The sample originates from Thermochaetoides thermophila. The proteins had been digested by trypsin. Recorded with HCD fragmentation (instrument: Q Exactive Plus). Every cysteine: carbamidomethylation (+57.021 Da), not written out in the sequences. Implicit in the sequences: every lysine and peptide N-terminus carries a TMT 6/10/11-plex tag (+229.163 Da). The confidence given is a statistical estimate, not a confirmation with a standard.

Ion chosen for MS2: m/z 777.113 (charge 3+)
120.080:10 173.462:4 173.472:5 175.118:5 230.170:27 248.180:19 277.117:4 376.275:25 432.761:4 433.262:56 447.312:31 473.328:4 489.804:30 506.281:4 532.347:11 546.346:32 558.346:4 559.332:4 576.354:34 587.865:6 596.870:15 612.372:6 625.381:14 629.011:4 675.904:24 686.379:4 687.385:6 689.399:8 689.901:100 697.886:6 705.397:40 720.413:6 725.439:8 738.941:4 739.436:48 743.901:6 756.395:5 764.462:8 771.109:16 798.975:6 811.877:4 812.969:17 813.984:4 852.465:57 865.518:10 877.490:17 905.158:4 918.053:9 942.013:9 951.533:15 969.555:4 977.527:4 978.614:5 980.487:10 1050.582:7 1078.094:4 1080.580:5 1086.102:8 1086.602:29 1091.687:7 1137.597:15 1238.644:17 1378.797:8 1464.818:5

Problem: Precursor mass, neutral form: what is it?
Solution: Mass (neutral) 2328.317 Da, computed as (m/z − 1.00728) × 3.

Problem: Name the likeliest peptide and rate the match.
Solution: YKDLITGEVFEEAK, 99%

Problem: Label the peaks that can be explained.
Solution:
  120.080 imm. F
  230.170 cleaved tag
  277.117 internal FE
  376.275 y1
  433.262 b3 2+
  447.312 y2
  489.804 b4 2+
  546.346 b5 2+
  558.346 y3-H2O
  559.332 y3-NH3
  576.354 y3
  587.865 b6-H2O 2+
  596.870 b6 2+
  625.381 b7 2+
  687.385 y4-H2O
  689.901 b8 2+
  705.397 y4
  739.436 b9 2+
  771.109 precursor-H2O 3+
  812.969 b10 2+
  852.465 y5
  865.518 b3
  877.490 b11 2+
  942.013 b12 2+
  951.533 y6
  977.527 b13 2+
  1080.580 y7
  1091.687 b5
  1137.597 y8
  1238.644 y9
  1378.797 b8
  1464.818 y11

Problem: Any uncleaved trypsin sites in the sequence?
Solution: 1, namely after K2.